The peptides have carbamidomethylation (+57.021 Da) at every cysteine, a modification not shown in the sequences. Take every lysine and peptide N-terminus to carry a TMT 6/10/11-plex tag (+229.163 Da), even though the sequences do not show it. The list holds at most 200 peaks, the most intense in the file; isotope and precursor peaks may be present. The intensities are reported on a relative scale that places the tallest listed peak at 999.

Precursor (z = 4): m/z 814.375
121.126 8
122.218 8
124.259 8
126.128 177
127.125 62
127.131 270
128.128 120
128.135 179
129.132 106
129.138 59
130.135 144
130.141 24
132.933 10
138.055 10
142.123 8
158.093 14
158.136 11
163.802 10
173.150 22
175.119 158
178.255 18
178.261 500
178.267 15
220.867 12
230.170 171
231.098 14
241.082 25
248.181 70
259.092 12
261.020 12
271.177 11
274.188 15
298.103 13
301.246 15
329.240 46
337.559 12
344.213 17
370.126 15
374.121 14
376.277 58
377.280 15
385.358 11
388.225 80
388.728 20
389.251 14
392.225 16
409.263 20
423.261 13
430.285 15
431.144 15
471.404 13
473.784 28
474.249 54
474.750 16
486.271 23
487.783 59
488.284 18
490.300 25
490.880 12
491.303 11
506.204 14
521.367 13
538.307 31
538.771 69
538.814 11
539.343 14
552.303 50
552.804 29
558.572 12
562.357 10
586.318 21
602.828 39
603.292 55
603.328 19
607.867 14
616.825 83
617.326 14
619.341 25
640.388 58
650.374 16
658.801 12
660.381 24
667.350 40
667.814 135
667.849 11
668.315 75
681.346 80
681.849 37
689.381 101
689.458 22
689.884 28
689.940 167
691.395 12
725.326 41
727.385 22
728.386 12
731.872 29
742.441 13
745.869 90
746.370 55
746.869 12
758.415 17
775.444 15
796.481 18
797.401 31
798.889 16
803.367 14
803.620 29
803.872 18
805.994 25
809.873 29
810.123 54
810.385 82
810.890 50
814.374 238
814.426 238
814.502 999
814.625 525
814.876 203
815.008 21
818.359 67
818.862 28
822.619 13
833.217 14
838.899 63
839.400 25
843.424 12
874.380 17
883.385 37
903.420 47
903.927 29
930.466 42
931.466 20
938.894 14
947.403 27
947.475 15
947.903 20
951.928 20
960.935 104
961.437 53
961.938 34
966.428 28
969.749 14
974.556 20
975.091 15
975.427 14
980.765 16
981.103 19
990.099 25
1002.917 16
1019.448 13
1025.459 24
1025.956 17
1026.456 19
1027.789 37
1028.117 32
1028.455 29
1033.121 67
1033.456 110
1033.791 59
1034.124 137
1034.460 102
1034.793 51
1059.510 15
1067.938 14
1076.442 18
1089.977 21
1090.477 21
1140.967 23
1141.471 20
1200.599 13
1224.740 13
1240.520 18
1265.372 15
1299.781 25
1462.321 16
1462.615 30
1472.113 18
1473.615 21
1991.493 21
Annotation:
175.119,y1 +R
389.251,y3 +TI
490.300,y4 +T
619.341,y5 +E
775.444,y6 +R
388.225,y6(2+)
474.249,y8(2+) +GD
538.771,y9(2+) +E
603.292,y10(2+) +E
667.814,y11(2+) +E
725.326,y12(2+) +D
818.359,y14(2+) +GE
947.403,y16(2+) +EE
1076.442,y18(2+) +EE
1140.967,y19(2+) +E
423.261,b3(2+) +EKE
974.556,b4 +E
487.783,b4(2+)
552.303,b5(2+) +E
616.825,b6(2+) +E
681.346,b7(2+) +E
745.869,b8(2+) +E
810.385,b9(2+) +E
838.899,b10(2+) +G
903.420,b11(2+) +E
960.935,b12(2+) +D
1025.459,b13(2+) +E
1089.977,b14(2+) +E
1240.520,b17(2+) +EGD
158.093,y1-17
271.177,y2-17
758.415,y6-17
930.466,y8-17
1059.510,y9-17
938.894,y16-17(2+)
1002.917,y17-18(2+)
1067.938,y18-17(2+)
951.928,b12-18(2+)
809.873,precursor-18(4+)
810.123,precursor-17(4+)
814.374,precursor(4+)
231.098,int. ET
241.082,int. EE-18
259.092,int. EE
374.121,int. EDE
431.144,int. EGED
230.170,cleaved tag
126.128,tag reporter
127.125,tag reporter
127.131,tag reporter
128.128,tag reporter
128.135,tag reporter
129.132,tag reporter
129.138,tag reporter
130.135,tag reporter
130.141,tag reporter
388.728,y6(2+) isotope
474.750,y8(2+) isotope
488.284,b4(2+) isotope
491.303,y4 isotope
552.804,b5(2+) isotope
617.326,b6(2+) isotope
668.315,y11(2+) isotope
681.849,b7(2+) isotope
746.370,b8(2+) isotope
746.869,b8(2+) 2nd isotope
810.890,b9(2+) isotope
814.625,precursor(4+) isotope
814.876,precursor(4+) 2nd isotope
818.862,y14(2+) isotope
839.400,b10(2+) isotope
903.927,b11(2+) isotope
931.466,y8-17 isotope
947.903,y16(2+) isotope
961.437,b12(2+) isotope
961.938,b12(2+) 2nd isotope
1025.956,b13(2+) isotope
1026.456,b13(2+) 2nd isotope
1090.477,b14(2+) isotope
1141.471,y19(2+) isotope
ID: EKEEEEEEEGEDEEEGDRETTIR (99%)
Modified residues: only the fixed ones
Chemical formula: C125[13C]8H210N32[15N]2O60
Calculated monoisotopic mass: 3253.4636 Da
Intensity explained: 53%
Bonds covered: 18 of 22
Measured neutral mass: 3253.471 Da

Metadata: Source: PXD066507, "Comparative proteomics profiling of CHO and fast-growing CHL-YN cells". The origin of the sample is Cricetulus griseus. Conditions of this sample: tmt channels: CHO-K1-IgG cells, CHL-YN-IgG cells, lung tissue (triplicates); fraction: 24. The protease here was trypsin. Fragmentation: HCD; instrument: Orbitrap Fusion Lumos.